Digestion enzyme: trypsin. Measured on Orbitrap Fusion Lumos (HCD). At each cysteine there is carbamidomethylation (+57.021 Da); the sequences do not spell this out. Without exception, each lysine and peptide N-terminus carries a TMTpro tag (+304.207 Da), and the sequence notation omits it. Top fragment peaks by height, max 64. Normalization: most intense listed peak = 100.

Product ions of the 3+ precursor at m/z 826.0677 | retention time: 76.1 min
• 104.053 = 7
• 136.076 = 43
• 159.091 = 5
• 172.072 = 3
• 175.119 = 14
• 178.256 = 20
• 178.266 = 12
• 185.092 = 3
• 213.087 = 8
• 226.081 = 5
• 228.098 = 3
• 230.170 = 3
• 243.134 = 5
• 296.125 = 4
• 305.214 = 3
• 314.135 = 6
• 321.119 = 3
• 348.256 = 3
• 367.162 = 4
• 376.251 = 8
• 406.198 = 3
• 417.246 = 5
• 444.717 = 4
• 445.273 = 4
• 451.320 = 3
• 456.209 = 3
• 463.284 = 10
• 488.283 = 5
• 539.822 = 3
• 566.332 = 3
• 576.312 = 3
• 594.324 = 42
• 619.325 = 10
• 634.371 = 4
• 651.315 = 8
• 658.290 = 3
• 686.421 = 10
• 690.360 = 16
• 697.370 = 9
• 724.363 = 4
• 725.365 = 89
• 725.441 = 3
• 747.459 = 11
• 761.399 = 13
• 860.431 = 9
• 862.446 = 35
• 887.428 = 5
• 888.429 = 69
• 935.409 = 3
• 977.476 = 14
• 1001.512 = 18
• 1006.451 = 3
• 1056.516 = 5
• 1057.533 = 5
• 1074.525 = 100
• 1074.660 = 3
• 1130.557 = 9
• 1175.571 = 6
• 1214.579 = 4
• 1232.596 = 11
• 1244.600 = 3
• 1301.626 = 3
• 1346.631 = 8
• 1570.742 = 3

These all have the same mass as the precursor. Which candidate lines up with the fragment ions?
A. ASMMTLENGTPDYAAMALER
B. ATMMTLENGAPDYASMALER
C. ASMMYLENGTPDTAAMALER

C, that is, ASMMYLENGTPDTAAMALER. Matched b and y ions by option: 10 for A, 5 for B and 21 for C.

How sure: almost certain, 99%
Fragment annotation:
ion	m/z
y1	175.119
y3	417.246
y4	488.283
y5	619.325
y6	690.360
y7	761.399
y8	862.446
y9	977.476
y10	1074.525
y11	1175.571
y12	1232.596
y13	1346.631
b1	376.251
b2	463.284
b3	594.324
b4	725.365
b5	888.429
b6	1001.512
b7	1130.557
b8	1244.600
b9	1301.626
y10-H2O	1056.516
y12-H2O	1214.579
y15-H2O	1570.742
b2-H2O	445.273
b3-H2O	576.312
a1	348.256
a3	566.332
a4	697.370
a5	860.431
internal-NG	172.072
internal-PD-CO	185.092
internal-PD	213.087
internal-LE	243.134
internal-TPD-H2O	296.125
internal-TPD	314.135
internal-YLE	406.198
internal-PDTAA	456.209
imm. M	104.053
imm. Y	136.076
cleaved tag	305.214